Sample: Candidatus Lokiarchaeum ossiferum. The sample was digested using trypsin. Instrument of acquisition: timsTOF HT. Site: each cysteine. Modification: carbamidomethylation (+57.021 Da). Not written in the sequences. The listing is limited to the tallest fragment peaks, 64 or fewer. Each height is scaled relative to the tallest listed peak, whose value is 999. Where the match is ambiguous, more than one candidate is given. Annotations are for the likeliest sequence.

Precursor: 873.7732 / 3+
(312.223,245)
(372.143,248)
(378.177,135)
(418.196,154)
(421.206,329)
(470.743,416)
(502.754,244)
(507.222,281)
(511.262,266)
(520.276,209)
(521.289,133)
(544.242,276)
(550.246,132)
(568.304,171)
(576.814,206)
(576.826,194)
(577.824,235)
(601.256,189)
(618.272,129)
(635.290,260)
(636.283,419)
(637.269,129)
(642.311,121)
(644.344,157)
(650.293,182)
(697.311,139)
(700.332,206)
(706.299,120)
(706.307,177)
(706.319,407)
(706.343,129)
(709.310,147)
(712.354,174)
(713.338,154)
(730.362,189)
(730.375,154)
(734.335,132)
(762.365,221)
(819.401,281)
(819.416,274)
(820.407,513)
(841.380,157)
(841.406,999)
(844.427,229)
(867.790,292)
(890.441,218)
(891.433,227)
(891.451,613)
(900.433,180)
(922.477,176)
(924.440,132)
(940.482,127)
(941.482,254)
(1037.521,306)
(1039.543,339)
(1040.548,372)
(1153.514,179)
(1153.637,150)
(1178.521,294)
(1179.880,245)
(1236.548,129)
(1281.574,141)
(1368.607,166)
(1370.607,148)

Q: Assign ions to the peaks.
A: 378.177 is y3 | 507.222 is y4 | 635.290 is y5 | 706.319 is y6 | 819.401 is y7 | 890.441 is y8 | 1037.521 is y9 | 1368.607 is y12 | 734.335 is y13++ | 642.311 is b6 | 713.338 is b7 | 841.406 is b8 | 940.482 is b9 | 1039.543 is b10 | 1236.548 is y11-NH3 | 922.477 is b9-H2O | 1040.548 is b10 iso1

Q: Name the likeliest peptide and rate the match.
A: QLLDDGAQVVLVDTDFAIAQECAK, high, 99%